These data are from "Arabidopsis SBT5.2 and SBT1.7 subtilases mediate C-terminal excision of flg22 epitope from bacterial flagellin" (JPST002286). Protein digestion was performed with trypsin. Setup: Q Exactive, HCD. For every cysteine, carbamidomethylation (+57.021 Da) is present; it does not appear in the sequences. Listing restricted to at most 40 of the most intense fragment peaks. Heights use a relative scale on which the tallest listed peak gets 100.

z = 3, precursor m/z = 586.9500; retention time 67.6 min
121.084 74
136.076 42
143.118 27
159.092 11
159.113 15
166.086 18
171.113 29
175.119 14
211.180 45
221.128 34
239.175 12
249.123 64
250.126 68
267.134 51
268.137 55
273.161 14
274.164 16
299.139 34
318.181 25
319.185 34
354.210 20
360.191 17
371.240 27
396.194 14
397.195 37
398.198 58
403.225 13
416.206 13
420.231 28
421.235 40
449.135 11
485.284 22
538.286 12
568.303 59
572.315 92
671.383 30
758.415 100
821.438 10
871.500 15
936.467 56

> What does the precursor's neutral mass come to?
Take the m/z, subtract 1.00728, multiply what remains by 3, and you get 1757.828 Da.

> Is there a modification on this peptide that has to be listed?
No modifications to list.

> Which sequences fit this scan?
YYSMDDLLSVSNPVR 99%

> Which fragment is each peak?
imm. Y: 136.076
y1: 175.119
a2: 299.139
y3-NH3: 354.210
y3: 371.240
SMDD internal: 449.135
y4: 485.284
y5: 572.315
y6: 671.383
y7: 758.415
y8: 871.500

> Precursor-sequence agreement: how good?
Taking 586.9504 as the calculated m/z, the error equals -0.7 ppm.

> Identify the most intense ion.
The identity of the m/z 758.415 peak is y7: the last 7 residues (SVSNPVR), charge 1+.

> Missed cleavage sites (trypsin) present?
None present.

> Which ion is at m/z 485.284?
The peak at m/z 485.284 is the ion y4, which here means the last 4 residues (NPVR), charge 1+.